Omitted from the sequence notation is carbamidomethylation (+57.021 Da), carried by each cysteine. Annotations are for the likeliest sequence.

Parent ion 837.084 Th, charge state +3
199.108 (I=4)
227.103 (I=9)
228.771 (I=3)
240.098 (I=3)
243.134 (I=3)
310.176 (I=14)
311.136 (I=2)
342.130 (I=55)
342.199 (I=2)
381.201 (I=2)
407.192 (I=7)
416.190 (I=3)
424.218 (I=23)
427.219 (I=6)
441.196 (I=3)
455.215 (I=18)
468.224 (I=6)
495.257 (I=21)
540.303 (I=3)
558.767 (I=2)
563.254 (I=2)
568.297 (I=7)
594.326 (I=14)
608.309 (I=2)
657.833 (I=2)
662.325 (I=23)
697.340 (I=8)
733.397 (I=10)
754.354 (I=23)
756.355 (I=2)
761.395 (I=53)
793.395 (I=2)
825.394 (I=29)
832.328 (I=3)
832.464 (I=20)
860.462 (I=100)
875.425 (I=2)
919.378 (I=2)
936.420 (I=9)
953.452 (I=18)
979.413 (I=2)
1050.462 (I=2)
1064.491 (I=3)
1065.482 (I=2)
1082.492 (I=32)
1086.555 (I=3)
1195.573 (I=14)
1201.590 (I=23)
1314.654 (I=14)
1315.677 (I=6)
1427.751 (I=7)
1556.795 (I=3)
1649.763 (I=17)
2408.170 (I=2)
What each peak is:
m/z 310.176: y2
m/z 424.218: y3
m/z 495.257: y4
m/z 594.326: y5
m/z 754.354: y6
m/z 825.394: y7
m/z 953.452: y8
m/z 1082.492: y9
m/z 1195.573: y10
m/z 416.190: b4
m/z 563.254: b5
m/z 662.325: b6
m/z 761.395: b7
m/z 381.201: b7++
m/z 860.462: b8
m/z 1086.555: b10
m/z 1201.590: b11
m/z 1314.654: b12
m/z 657.833: b12++
m/z 1427.751: b13
m/z 1556.795: b14
m/z 407.192: y3-NH3
m/z 936.420: y8-NH3
m/z 1064.491: y9-H2O
m/z 733.397: a7
m/z 832.464: a8
m/z 199.108: internal PE-CO
m/z 227.103: internal PE
m/z 243.134: internal LE
m/z 342.130: internal PED
m/z 441.196: internal VPED
m/z 455.215: internal PEDL
m/z 568.297: internal PEDLL
m/z 697.340: internal PEDLLE
Likeliest peptide: SRGDFVVVPEDLLEQACVANYK
Match confidence: firm
PTMs: only the fixed ones | Intensity explained: 89% | Bonds covered: 16 of 21 | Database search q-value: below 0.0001 | Source protein: Acetyl-CoA carboxylase (pod-2, H2L0M0) | Precursor neutral mass: 2508.230 Da

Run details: Species of origin: Caenorhabditis elegans. Conditions of this sample: material: whole animals, neuronal proteins labelled by TurboID; genotype: pan-neuronal pkc-1(A160E) gain of function; pan-neuronal TurboID; time: young adult; extract: streptavidin-enriched proteins, total peptides. Cleavage enzyme: trypsin. The instrument in this experiment was Q Exactive HF; ions were fragmented by HCD.